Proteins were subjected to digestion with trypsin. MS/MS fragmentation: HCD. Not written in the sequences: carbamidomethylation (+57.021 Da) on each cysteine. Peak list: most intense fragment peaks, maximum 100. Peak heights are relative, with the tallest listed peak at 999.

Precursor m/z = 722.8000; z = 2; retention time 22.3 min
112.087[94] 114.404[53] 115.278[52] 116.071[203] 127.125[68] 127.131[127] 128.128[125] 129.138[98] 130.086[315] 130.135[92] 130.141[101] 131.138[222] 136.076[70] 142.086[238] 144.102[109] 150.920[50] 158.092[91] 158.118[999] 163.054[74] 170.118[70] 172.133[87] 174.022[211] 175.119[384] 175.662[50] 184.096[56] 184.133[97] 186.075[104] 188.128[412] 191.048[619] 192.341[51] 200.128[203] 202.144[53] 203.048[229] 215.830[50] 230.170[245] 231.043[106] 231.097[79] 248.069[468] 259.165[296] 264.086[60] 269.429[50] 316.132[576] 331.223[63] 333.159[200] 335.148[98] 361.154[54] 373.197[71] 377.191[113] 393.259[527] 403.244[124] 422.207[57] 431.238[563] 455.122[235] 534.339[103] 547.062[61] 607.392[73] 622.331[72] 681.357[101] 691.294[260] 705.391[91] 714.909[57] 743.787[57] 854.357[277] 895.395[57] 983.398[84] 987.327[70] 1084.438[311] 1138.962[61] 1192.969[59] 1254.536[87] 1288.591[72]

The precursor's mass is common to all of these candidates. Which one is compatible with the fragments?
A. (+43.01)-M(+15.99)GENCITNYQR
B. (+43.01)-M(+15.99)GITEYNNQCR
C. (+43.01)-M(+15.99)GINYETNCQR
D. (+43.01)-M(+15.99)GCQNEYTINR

B fits best. Match counts for b and y ions: 4 for A, 9 for B, 6 for C and 4 for D.

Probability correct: 99%
Peak assignments: 191.048: b1, 248.069: b2, 175.119: y1, 1084.438: y8, 854.357: y6, 691.294: y5, 333.159: a3, 335.148: y2, 112.087: imm. R-NH3, 158.092: y1-NH3, 983.398: y7, 163.054: a1, 136.076: imm. Y, 361.154: b3